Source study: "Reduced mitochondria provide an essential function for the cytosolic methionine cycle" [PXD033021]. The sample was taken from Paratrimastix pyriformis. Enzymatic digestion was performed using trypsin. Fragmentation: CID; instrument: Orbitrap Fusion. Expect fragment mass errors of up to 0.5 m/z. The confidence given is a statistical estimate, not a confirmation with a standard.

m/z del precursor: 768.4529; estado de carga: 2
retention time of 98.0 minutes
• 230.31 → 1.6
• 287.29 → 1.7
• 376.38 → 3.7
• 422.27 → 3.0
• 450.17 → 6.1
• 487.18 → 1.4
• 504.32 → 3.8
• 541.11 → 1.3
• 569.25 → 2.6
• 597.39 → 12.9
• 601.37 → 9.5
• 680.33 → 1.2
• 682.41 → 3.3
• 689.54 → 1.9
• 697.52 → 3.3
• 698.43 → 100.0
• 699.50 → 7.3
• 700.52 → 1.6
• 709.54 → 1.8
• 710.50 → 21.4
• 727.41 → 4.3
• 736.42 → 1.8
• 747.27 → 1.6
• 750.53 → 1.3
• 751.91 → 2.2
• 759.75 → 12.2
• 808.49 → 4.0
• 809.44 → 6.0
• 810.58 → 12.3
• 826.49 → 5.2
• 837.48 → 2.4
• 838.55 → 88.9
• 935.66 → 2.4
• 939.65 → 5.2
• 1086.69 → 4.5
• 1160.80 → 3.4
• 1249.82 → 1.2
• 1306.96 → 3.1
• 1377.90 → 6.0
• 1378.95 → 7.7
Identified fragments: 287.29 [b1], 376.38 [y1], 422.27 [a2], 450.17 [b2], 504.32 [y2], 569.25 [a3], 597.39 [b3], 601.37 [y3], 682.41 [a4], 698.43 [y4], 699.50 [y4 M+1], 710.50 [b4], 759.75 [parent-18(2+)], 808.49 [y5-18], 809.44 [y5-17], 810.58 [a5], 826.49 [y5], 838.55 [b5], 935.66 [b6], 939.65 [y6], 1086.69 [y7], 1160.80 [b8]
Candidate peptides:
1) (+229.16)-GYFLQPPQK(+229.16) (firm, 99%)
Mods: a TMT 6/10/11-plex tag on the N-terminus and a TMT 6/10/11-plex tag on K9; Molecular formula: C68[13C]8H116N14[15N]2O17; Precursor mass error: -0.1 ppm; Backbone bonds with an ion: 8 of 8; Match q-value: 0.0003; From protein: Membrane carrier 4 (PAPYR_9238, M4QWA2); Order not fixed by the main ion series: none